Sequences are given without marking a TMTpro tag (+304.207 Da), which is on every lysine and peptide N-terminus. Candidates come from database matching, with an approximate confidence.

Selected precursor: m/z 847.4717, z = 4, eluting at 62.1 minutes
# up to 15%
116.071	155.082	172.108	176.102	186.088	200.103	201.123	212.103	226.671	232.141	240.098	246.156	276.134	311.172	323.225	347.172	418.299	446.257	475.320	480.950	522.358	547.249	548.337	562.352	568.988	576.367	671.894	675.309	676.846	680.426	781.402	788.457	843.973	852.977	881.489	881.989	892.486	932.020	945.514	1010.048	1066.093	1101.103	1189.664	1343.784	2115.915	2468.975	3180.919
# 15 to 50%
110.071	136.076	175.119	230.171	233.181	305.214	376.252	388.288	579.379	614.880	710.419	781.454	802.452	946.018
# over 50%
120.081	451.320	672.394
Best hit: AVTGYKDPYTGQQISLFQAMQK (very strong, 99%)
PTMs: only the fixed ones; Elemental formula: C135[13C]21H247N31[15N]6O43S; Calculated monoisotopic mass: 3385.8526 Da; Backbone bonds with an ion: 14 of 21; Observed mass: 3385.858 Da
Ions assigned: 451.32 is y1 | 579.38 is y2 | 710.42 is y3 | 781.45 is y4 | 892.49 is y13²⁺ | 376.25 is b1 | 475.32 is b2 | 576.37 is b3 | 614.88 is b6²⁺ | 1343.78 is b7 | 672.39 is b7²⁺ | 802.45 is b9²⁺ | 852.98 is b10²⁺ | 881.49 is b11²⁺ | 945.51 is b12²⁺ | 1066.09 is b14²⁺ | 562.35 is y2-NH3 | 843.97 is b10-H2O²⁺ | 172.11 is int(QA-CO) | 186.09 is int(GQ) | 200.10 is int(QA) | 201.12 is int(VT) | 276.13 is int(FQ) | 347.17 is int(FQA) | 547.25 is int(PYTGQ) | 548.34 is int(KD) | 675.31 is int(PYTGQQ) | 120.08 is Imm-F | 136.08 is Imm-Y | 305.21 is intact tag | 881.99 is b11²⁺ isotope | 946.02 is b12²⁺ isotope

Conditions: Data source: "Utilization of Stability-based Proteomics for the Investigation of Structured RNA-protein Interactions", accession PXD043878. The material is from Homo sapiens. Sample details: strain: LNCaP; material: nuclear lysate. Cleavage enzyme: trypsin. Acquisition details: instrument Orbitrap Exploris 480, fragmentation HCD.